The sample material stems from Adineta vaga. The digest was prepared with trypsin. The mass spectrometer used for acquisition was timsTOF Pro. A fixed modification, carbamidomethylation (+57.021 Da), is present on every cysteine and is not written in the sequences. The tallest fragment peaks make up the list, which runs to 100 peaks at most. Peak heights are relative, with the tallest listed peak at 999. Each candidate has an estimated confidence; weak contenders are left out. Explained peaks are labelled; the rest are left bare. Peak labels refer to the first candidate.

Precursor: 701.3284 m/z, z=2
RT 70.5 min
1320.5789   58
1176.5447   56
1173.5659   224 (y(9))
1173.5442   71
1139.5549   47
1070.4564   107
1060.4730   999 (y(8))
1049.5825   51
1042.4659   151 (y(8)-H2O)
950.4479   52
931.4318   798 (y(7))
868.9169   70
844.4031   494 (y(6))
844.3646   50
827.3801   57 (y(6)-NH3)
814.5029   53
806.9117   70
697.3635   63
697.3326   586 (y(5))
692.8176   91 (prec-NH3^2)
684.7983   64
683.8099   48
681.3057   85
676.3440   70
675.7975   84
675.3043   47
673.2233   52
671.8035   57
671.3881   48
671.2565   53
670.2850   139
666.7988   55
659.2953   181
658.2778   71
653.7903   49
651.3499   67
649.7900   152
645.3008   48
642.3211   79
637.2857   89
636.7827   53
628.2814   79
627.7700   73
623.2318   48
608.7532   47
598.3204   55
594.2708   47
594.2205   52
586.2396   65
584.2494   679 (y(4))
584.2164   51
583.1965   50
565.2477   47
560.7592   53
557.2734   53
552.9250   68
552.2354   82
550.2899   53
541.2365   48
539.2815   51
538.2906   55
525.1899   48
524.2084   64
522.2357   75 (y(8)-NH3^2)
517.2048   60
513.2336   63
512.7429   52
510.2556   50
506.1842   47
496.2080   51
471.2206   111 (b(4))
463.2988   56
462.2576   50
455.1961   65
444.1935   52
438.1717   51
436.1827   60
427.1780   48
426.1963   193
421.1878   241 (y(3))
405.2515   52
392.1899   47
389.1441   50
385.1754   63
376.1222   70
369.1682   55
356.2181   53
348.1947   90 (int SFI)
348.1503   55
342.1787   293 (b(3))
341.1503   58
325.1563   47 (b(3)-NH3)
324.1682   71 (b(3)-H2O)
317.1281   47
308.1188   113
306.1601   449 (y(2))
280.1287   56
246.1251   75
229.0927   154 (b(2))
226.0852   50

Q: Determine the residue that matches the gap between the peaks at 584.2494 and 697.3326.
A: It works out to 113.0832, which fits leucine or isoleucine (L/I) (residue mass 113.0841).

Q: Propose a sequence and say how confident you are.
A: NNLESFIYDMR (0.99)

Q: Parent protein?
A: Hypoxia up-regulated protein 1 (EDS130_LOCUS453, A0A813Z5M2, Adineta ricciae), residues 705 to 715; the same sequence is also encoded elsewhere (other genes: 9).

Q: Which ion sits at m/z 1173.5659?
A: The annotation at m/z 1173.5659 is y(9), which stands for the last 9 residues (LESFIYDMR), charge 1+.

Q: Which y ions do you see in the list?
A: y2, y3, y4, y5, y6, y7, y8 and y9.

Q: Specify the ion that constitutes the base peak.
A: At m/z 1060.4730: y(8), corresponding to the last 8 residues (ESFIYDMR), charge 1+.